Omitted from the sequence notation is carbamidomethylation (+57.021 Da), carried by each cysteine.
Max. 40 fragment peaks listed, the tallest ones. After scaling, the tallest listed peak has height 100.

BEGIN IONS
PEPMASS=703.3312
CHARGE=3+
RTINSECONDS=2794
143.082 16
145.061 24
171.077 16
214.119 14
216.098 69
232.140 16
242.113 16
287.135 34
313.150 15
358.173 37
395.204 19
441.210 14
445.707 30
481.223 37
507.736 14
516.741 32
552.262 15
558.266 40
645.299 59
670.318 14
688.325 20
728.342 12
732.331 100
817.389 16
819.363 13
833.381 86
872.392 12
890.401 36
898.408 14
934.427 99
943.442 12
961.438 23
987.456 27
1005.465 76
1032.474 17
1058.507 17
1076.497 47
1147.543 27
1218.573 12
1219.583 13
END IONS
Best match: SGAAATSAAMAAAAATTSSYYGR
Confidence in the match: 0.99
Not ruled out: n/a
Chemical formula: C87H138N26O33S
Matched intensity: 80%
Protein: RNA-binding protein 4B (RBM4B, Q9BQ04)
Position in protein: 279-301
Protein's organism: Homo sapiens
Observed mass: 2106.972 Da
Residues the ladder does not order: S1-G2, T6-A9, G22-R23
Ions assigned:
ion	m/z
y2 +GR	232.140
y3 +Y	395.204
y4 +Y	558.266
y5 +S	645.299
y6 +S	732.331
y7 +T	833.381
y8 +T	934.427
y9 +A	1005.465
y10 +A	1076.497
y11 +A	1147.543
y12 +A	1218.573
b2 +SG	145.061
b3 +A	216.098
b4 +A	287.135
b5 +A	358.173
b9	688.325
b10 +M	819.363
b11 +A	890.401
b12 +A	961.438
b13 +A	1032.474
y9-18	987.456
b6-18	441.210
b9-18	670.318
b11-18	872.392
int. AA	143.082
int. AAA	214.119
y12 13C	1219.583

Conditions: Derived from Homo sapiens. Spectra were acquired by HCD fragmentation.